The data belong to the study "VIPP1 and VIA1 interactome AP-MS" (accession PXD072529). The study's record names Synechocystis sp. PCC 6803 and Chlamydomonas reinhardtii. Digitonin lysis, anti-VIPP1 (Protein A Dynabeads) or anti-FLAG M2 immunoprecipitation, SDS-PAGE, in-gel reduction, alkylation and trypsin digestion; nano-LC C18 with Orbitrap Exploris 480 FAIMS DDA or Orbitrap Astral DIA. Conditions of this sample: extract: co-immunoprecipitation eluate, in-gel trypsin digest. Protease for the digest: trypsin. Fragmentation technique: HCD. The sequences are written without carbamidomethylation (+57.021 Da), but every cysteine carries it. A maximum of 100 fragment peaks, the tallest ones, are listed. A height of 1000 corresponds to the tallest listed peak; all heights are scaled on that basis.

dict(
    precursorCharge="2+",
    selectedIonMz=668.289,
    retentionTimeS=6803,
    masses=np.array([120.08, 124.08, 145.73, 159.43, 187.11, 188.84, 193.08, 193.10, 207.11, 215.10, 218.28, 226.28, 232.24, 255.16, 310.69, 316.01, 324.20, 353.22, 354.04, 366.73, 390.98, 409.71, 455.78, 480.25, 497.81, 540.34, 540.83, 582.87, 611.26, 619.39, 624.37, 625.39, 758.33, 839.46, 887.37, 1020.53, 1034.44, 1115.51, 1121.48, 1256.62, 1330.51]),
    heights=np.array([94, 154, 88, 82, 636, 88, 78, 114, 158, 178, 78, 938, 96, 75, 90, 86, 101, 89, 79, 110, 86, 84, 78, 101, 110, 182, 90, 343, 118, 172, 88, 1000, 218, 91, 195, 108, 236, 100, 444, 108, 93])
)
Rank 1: DVSFEFPVAESS + a sodium ion in place of a proton (+21.982 Da) (site open)
Assignment confidence: probable
Could also be: n/a
Taxon: Chlamydomonas reinhardtii
Precursor neutral mass: 1334.563 Da
Labelled peaks:
F immonium 120.08
a2+ 187.11
y2+ 193.08
b2+ 215.10
y6+ 611.26
y7+ 758.33
y8+ 887.37
y9+ 1034.44
y10+ 1121.48